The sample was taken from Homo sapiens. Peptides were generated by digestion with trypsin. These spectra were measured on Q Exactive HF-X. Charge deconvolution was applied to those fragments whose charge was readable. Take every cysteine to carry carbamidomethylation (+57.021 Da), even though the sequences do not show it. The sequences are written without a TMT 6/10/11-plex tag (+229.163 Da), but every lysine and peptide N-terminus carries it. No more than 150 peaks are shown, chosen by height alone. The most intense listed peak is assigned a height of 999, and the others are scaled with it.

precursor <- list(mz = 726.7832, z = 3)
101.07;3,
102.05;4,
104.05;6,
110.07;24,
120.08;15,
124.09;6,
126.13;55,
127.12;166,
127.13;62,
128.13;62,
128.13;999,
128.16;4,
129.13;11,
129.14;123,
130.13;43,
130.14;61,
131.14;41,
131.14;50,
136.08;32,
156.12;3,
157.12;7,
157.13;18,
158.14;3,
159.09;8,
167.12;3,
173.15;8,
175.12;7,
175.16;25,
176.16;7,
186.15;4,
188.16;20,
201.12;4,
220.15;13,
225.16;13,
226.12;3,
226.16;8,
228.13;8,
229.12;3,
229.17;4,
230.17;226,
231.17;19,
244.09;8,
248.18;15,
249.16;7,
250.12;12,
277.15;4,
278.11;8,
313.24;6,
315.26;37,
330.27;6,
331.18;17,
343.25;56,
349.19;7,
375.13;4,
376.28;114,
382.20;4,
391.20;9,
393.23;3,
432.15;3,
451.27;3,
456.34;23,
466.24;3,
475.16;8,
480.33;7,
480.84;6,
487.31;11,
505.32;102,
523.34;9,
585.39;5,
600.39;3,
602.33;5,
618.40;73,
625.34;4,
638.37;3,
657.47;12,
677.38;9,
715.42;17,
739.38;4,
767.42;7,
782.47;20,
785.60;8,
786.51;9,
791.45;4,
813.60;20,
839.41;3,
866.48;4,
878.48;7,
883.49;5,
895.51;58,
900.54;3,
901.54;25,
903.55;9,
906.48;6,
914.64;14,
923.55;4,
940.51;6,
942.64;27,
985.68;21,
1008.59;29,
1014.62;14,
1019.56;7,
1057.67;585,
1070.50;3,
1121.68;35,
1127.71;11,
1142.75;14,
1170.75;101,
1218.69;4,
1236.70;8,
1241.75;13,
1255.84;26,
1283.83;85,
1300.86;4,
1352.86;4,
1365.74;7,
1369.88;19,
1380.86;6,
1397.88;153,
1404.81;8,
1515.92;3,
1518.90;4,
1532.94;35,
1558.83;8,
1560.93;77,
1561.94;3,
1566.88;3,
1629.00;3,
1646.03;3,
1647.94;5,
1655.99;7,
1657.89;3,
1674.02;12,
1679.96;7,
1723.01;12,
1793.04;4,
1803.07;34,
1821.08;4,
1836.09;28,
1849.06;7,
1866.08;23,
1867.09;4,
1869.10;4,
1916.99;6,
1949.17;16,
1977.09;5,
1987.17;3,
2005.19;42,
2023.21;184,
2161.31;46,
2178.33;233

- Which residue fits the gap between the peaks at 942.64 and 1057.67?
  Peak-to-peak difference 115.03; matches aspartate (D), residue mass 115.03.

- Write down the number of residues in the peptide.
  Its length is 12 residues.

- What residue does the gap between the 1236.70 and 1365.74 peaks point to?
  gap=129.04; residue=glutamate (E); residue mass=129.04

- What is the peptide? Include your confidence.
  1. ILKEDILNYLEK - high, 99%

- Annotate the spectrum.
  imm(E) 102.05 | reporter 126.13 | reporter 127.12 | reporter 127.13 | reporter 128.13 | reporter 128.13 | reporter 129.13 | reporter 129.14 | reporter 130.13 | reporter 130.14 | reporter 131.14 | reporter 131.14 | imm(Y) 136.08 | int. DI-CO 201.12 | int. LN 228.13 | int. DI 229.12 | tag ion 230.17 | tag ion iso1 231.17 | int. YL-CO 249.16 | int. NY-CO 250.12 | int. YL 277.15 | int. NY 278.11 | a1+ 315.26 | b1+ 343.25 | y1+ 376.28 | int. LNY 391.20 | b2+ 456.34 | y2-H2O+ 487.31 | y2+ 505.32 | y3-H2O+ 600.39 | int. KED 602.33 | y3+ 618.40 | int. LKED 715.42 | a3+ 785.60 | b3+ 813.60 | y5-NH3+ 878.48 | y5+ 895.51 | a4+ 914.64 | b4+ 942.64 | y6+ 1008.59 | b5+ 1057.67 | y7+ 1121.68 | a6+ 1142.75 | b6+ 1170.75 | y8-H2O+ 1218.69 | y8+ 1236.70 | a7+ 1255.84 | b7+ 1283.83 | y9+ 1365.74 | a8+ 1369.88 | b8-NH3+ 1380.86 | b8+ 1397.88 | a9+ 1532.94 | b9+ 1560.93 | b9+ iso1 1561.94 | a10+ 1646.03 | b10+ 1674.02 | y10+ 1723.01 | b11+ 1803.07 | y11+ 1836.09 | precursor+ 2178.33

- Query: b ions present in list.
  b1, b2, b3, b4, b5, b6, b7, b8, b9, b10 and b11.

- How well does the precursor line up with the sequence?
  From the calculated m/z, 726.7833, an error of -0.1 ppm follows.

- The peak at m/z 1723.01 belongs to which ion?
  m/z 1723.01 = y10+; the last 10 residues (KEDILNYLEK), charge 1+.